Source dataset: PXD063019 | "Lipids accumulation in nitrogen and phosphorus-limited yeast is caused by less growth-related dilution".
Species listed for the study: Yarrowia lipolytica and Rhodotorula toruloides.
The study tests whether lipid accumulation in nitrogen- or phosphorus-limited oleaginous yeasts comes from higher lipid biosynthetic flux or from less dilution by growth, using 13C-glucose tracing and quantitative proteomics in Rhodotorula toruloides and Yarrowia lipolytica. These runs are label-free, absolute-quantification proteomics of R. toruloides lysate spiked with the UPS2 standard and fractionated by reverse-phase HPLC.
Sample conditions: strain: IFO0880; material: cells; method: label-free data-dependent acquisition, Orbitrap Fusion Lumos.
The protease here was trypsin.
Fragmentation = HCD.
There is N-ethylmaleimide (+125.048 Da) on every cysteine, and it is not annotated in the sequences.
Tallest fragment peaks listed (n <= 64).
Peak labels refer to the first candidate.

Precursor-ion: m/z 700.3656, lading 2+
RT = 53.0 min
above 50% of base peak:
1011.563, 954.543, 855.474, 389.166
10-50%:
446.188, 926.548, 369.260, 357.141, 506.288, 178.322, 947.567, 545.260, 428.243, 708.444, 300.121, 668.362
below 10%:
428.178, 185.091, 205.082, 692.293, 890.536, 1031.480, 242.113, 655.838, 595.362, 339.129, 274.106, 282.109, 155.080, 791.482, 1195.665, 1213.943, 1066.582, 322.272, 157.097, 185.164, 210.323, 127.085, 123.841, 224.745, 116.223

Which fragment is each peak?
b9 1011.563; b8 954.543; b7 855.474; y4 389.166; y5 446.188; a8 926.548; b3 369.260; GPSD internal 357.141; b9^2+ 506.288; b9-64 947.567; y6 545.260; b7^2+ 428.243; b6 708.444; PSD internal 300.121; y5-18 428.178; PS internal 185.091; y2 205.082; y7 692.293; y10 1031.480; GPS internal 242.113; b12^2+ 655.838; b5 595.362; y3-18 274.106; PSD-18 internal 282.109; GP internal 155.080; b7-64 791.482; b11 1195.665; VG internal 157.097; a2 185.164; GP-28 internal 127.085

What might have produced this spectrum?
LVRPELM[+15.9949]VGPSDA
Match confidence: very high, 99%

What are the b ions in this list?
b3, b5, b6, b7, b8, b9, b11 and b12.

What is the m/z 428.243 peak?
The m/z 428.243 peak is b7^2+, meaning the first 7 residues (LVRPELM), charge 2+.

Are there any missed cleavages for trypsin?
No site was missed.

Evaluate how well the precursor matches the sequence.
We calculate m/z 700.3661, so the error is -0.8 ppm.